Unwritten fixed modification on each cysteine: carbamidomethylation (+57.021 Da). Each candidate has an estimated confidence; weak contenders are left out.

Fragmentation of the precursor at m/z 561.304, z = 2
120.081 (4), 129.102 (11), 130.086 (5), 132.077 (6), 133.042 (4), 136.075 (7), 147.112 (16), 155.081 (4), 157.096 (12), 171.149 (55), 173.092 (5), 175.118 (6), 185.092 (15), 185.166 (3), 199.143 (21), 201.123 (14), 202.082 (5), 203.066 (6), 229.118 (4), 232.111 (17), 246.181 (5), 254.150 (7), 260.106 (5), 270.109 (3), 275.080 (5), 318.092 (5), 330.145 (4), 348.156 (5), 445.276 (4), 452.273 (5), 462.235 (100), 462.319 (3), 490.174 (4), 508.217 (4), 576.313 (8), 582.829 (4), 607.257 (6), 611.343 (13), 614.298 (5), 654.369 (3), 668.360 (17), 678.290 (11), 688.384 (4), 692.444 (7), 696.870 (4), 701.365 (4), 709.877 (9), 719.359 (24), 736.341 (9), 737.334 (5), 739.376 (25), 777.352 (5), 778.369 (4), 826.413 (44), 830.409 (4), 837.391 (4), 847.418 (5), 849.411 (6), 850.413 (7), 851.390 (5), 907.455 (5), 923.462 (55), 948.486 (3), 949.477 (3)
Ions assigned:
ion	m/z
y1 +K	147.112
y2 +V	246.181
y4 +QA	445.276
y5 +M	576.313
y6 +Y	739.376
y7 +S	826.413
y8 +P	923.462
y8++	462.235
b2 +VV	199.143
y1-H2O	129.102
y1-NH3	130.086
a2	171.149
internal PS-CO	157.096
internal PS	185.092
internal MQ-CO	232.111
internal MQ	260.106
internal PSY-H2O	330.145
internal PSY	348.156
internal PSYMQ	607.257
internal PSYMQA	678.290
immonium Y	136.075
Rank 1: VVPSYMQAVK (secure, 99%)
PTMs: none | Share of listed intensity explained: 63% | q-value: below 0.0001 | Precursor neutral mass: 1120.593 Da | Residues the ladder does not order: Q7-A8

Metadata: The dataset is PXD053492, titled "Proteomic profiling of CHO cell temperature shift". The sample was sourced from Cricetulus griseus. Recorded for this sample: strain: CHO-K1 (monoclonal antibody producing); material: cells; medium: SFM-II; treatment: 37 °C (no shift). Protease used: trypsin. Measured on Orbitrap Eclipse (HCD).